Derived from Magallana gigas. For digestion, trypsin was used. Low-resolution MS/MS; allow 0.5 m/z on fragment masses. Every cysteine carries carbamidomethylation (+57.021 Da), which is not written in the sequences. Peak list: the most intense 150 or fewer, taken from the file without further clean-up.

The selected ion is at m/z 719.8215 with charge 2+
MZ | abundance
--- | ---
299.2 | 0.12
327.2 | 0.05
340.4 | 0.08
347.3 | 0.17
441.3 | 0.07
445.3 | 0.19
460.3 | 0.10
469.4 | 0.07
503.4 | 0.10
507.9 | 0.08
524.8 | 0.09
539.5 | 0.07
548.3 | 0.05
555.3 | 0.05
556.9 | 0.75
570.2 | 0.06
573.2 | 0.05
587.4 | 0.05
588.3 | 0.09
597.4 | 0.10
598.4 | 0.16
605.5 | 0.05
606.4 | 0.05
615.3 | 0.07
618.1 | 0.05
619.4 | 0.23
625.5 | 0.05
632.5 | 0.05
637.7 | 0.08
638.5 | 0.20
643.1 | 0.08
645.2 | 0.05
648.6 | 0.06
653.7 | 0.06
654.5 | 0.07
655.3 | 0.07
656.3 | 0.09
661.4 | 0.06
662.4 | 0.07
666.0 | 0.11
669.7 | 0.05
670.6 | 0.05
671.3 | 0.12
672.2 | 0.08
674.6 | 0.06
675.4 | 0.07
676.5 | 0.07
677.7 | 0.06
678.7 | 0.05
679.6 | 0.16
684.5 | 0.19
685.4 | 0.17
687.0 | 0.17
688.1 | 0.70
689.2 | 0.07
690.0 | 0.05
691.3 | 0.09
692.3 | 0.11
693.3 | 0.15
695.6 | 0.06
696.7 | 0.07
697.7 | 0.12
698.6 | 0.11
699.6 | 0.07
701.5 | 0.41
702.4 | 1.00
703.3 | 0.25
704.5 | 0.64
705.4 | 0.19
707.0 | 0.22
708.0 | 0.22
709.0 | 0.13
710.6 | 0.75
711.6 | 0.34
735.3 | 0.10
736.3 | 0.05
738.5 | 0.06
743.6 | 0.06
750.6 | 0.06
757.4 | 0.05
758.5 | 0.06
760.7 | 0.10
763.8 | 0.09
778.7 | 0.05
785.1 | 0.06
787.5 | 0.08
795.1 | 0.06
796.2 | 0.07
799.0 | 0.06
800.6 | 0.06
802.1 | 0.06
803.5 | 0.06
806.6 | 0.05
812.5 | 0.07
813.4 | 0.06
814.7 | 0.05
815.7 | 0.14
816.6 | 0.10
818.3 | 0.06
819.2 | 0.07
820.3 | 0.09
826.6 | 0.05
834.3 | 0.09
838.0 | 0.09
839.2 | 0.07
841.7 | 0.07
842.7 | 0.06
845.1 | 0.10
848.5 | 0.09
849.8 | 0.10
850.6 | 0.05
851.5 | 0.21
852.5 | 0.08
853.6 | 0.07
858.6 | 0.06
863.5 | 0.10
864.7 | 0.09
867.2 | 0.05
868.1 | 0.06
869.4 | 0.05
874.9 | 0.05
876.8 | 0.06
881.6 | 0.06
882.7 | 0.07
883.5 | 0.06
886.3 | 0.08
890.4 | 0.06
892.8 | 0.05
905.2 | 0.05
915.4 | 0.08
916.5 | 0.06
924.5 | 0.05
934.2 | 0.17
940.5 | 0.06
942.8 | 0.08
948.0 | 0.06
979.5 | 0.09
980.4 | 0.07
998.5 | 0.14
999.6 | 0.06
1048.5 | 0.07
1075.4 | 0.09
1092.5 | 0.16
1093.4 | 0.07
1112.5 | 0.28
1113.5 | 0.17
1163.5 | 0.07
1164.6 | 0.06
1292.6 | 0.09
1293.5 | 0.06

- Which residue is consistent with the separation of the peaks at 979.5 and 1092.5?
  Gap of 113.0 observed, consistent with residue mass 113.1 for leucine or isoleucine (L/I).

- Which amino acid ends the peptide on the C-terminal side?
  K, lysine.

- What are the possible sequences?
  YYNM(+15.99)M(+15.99)PFLAEK
Confidence: 99%

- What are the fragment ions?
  {"710.6": "parent-H2O²⁺", "556.9": "y_9²⁺", "704.5": "y_6", "1112.5": "y_9", "851.5": "y_7", "638.5": "y_10²⁺", "705.4": "y_6 M+1", "347.3": "y_3", "1113.5": "y_9 M+1", "1092.5": "b_8", "998.5": "y_8", "299.2": "a_2", "735.3": "b_5", "460.3": "y_4", "588.3": "b_4", "1292.6": "b_10", "1075.4": "b_8-NH3", "979.5": "b_7", "852.5": "y_7 M+1", "441.3": "b_3", "1163.5": "b_9", "980.4": "b_7 M+1", "1093.4": "b_8 M+1", "999.6": "y_8 M+1", "570.2": "b_4-H2O", "1293.5": "b_10 M+1", "736.3": "b_5 M+1", "327.2": "b_2"}

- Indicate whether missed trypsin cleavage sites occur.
  Missed sites: 0.

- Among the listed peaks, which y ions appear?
  y3, y4, y6, y7, y8, y9 and y10.

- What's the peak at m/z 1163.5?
  m/z 1163.5 is identified as b_9, representing the first 9 residues (YYNMMPFLA), charge 1+.

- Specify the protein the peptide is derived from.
  Transferrin-like domain-containing protein (A0A8W8IMA9), residues 99 to 109; the same sequence is also encoded elsewhere (other genes: 2).